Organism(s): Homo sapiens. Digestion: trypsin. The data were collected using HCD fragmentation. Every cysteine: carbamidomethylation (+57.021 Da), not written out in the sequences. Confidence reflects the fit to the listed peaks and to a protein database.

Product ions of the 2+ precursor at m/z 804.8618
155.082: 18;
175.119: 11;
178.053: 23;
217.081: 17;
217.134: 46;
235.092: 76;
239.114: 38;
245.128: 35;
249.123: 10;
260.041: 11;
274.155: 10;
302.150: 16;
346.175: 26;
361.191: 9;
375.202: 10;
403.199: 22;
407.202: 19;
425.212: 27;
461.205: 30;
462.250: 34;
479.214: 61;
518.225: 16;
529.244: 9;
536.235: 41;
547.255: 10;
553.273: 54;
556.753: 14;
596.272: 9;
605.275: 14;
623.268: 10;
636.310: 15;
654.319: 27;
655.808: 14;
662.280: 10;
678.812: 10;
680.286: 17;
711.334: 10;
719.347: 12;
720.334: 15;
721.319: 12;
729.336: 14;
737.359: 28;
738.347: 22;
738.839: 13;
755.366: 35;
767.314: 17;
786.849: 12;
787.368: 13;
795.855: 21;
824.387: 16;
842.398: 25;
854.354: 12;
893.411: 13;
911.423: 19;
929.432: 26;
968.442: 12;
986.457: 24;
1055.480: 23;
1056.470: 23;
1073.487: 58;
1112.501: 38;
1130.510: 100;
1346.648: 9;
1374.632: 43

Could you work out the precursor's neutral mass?
1607.709 Da, found by subtracting 1.00728 from the m/z and multiplying the difference by 2.

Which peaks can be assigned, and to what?
- 235.092: y2 +TD
- 479.214: y4 +PF
- 536.235: y5 +G
- 623.268: y6 +S
- 680.286: y7 +G
- 767.314: y8 +S
- 854.354: y9 +S
- 239.114: b2 +HT
- 425.212: b4 +SV
- 553.273: b5 +Q
- 654.319: b6 +T
- 755.366: b7 +T
- 842.398: b8 +S
- 929.432: b9 +S
- 986.457: b10 +G
- 1073.487: b11 +S
- 1130.510: b12 +G
- 1374.632: b14 +PF
- 738.347: b15(2+) +T
- 217.081: y2-H2O
- 461.205: y4-H2O
- 518.225: y5-H2O
- 662.280: y7-H2O
- 407.202: b4-H2O
- 636.310: b6-H2O
- 737.359: b7-H2O
- 824.387: b8-H2O
- 911.423: b9-H2O
- 968.442: b10-H2O
- 1055.480: b11-H2O
- 1056.470: b11-NH3
- 1112.501: b12-H2O
- 556.753: b12-H2O(2+)
- 605.275: b13-H2O(2+)
- 678.812: b14-H2O(2+)
- 729.336: b15-H2O(2+)
- 795.855: p-H2O(2+)
- 155.082: int GP
- 217.134: int PF-CO
- 245.128: int PF
- 249.123: int FT
- 302.150: int GPF
- 346.175: int PFT
- 403.199: int GPFT

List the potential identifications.
1. HTSVQTTSSGSGPFTD (99%)

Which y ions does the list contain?
y2, y4, y5, y6, y7, y8 and y9.

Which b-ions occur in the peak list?
b2, b4, b5, b6, b7, b8, b9, b10, b11, b12, b14 and b15.

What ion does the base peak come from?
The peak at m/z 1130.510 is the ion b12, which here means the first 12 residues (HTSVQTTSSGSG), charge 1+.